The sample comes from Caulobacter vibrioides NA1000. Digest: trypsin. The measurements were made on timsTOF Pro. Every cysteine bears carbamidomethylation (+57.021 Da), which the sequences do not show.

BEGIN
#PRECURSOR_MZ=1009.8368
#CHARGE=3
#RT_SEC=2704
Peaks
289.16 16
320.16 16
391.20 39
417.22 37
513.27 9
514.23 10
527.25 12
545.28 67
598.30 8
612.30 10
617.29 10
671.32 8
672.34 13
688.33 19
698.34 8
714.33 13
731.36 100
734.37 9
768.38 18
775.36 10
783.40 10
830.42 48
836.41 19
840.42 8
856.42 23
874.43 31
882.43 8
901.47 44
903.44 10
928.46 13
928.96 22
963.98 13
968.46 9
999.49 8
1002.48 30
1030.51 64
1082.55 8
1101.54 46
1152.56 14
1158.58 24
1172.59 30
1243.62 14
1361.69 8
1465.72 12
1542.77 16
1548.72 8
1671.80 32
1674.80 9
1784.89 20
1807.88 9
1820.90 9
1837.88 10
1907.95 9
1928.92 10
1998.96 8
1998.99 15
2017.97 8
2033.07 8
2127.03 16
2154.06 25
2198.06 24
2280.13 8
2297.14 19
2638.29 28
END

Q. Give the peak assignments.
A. 289.16 [y2 +NR] | 417.22 [y3 +Q] | 545.28 [y4 +Q] | 731.36 [y5 +W] | 830.42 [y6 +V] | 901.47 [y7 +A] | 1030.51 [y8 +E] | 1101.54 [y9 +A] | 1172.59 [y10 +A] | 1243.62 [y11 +A] | 2154.06 [y20] | 320.16 [b3 +TAF] | 391.20 [b4 +A] | 617.29 [b6 +PE] | 688.33 [b7 +A] | 775.36 [b8 +S] | 874.43 [b9 +V] | 1002.48 [b10 +Q] | 1158.58 [b12 +GV] | 1542.77 [b16] | 1671.80 [b17 +E] | 1784.89 [b18 +L] | 2127.03 [b22] | 2198.06 [b23 +A] | 2297.14 [b24 +V] | 714.33 [y5-NH3] | 734.37 [y13-H2O++] | 856.42 [b9-H2O] | 1837.88 [b19-H2O] | 2280.13 [b24-NH3] | 612.30 [int(PEASVQ)]

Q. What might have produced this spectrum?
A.
  TAFAPEASVQGVNAQAELAAAEAVWQQNR (99%)

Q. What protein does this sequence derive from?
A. Bifunctional protein GlmU (glmU, B8GYT1), residues 225 to 253.

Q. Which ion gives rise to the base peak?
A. The signal at m/z 731.36 corresponds to y5, namely the last 5 residues (WQQNR), charge 1+.

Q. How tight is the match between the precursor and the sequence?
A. Theoretical m/z = 1009.8355, thus error = +1.3 ppm.

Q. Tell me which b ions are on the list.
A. b3, b4, b6, b7, b8, b9, b10, b12, b16, b17, b18, b22, b23 and b24.